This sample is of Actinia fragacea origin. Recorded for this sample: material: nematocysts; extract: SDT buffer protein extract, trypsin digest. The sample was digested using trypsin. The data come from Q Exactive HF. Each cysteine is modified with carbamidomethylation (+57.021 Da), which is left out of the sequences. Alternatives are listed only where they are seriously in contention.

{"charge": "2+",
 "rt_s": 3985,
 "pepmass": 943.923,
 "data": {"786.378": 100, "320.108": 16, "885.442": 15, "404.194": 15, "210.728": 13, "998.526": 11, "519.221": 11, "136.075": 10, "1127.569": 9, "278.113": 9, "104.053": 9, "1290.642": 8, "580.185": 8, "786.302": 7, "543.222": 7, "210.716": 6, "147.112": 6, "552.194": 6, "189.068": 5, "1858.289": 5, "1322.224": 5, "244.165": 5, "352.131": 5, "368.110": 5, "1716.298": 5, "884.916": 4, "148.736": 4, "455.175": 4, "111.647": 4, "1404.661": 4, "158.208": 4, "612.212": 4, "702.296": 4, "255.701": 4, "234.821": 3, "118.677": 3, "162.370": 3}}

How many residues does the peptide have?
Number of residues: 16.

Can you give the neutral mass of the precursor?
Applying (m/z − 1.00728) × 2 yields 1885.831 Da.

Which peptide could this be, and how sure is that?
MGMYNYELVPGIDCPK
P(correct): 90%

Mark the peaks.
- y1, 147.11
- y2, 244.17
- y3, 404.19
- y4, 519.22
- y7, 786.38
- y8, 885.44
- y9, 998.53
- y10, 1127.57
- y11, 1290.64
- y12, 1404.66
- b2, 189.07
- b3, 320.11
- b5-NH3, 580.19
- internal YN, 278.11
- internal GMY, 352.13
- internal PGIDC, 543.22
- immonium M, 104.05
- immonium Y, 136.08

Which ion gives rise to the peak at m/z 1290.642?
The peak at m/z 1290.642 comes from y11, that is, the last 11 residues (YELVPGIDCPK), charge 1+.

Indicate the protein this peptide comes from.
Amine oxidase (LOC116308554, A0A6P8JAX2, Actinia tenebrosa), residues 45 to 60.

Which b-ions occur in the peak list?
b2 and b3.